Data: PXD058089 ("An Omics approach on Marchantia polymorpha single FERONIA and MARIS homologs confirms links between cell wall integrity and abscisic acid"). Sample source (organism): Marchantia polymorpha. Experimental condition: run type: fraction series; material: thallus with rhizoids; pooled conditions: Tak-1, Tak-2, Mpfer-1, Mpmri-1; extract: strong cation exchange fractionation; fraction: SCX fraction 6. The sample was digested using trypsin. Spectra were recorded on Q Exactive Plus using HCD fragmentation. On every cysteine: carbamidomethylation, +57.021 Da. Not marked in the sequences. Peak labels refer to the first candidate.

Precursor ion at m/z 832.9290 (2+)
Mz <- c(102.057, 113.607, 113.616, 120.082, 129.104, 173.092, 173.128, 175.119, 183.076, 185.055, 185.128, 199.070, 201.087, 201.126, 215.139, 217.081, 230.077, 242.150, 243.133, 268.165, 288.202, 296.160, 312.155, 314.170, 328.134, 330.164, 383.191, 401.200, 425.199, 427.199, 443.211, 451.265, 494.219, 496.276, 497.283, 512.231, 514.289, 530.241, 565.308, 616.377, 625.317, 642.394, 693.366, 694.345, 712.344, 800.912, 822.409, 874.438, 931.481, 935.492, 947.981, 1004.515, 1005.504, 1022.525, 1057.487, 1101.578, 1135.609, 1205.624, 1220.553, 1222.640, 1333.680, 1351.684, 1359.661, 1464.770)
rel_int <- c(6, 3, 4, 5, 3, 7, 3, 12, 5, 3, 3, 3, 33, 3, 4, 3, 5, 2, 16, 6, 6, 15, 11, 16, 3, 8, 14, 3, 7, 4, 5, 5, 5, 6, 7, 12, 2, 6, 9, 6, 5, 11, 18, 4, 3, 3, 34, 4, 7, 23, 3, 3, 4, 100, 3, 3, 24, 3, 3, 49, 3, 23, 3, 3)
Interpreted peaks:
ion	m/z
y8	1022.53
y10	1222.64
y6	822.41
b2	201.09
y9	1135.61
y7	935.49
y11	1351.68
y5	693.37
LE internal	243.13
b3	314.17
b3-H2O	296.16
b5-H2O	512.23
y1	175.12
LES-H2O internal	312.16
y4	565.31
LES internal	330.16
b4-H2O	425.20
a2	173.09
y2	288.20
a1	102.06
b5	530.24
b2-H2O	183.08
b4	443.21
y3	451.27
b6-H2O	625.32
y8-NH3	1005.50
LE-CO internal	215.14
AL internal	185.13
y8-H2O	1004.52
b7-H2O	712.34
ALES internal	401.20
y12	1464.77
y11-H2O	1333.68
y10-NH3	1205.62
ES-H2O internal	199.07
ES internal	217.08
Suggested sequence: EALESISLEQNYLR (almost certain)
Mods: none
Theoretical neutral mass: 1663.8417 Da
Precursor error: +1.0 ppm
Bonds covered: 12 of 13
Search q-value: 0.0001
Neutral mass: 1663.843 Da
Order not fixed by the main ion series: E1-A2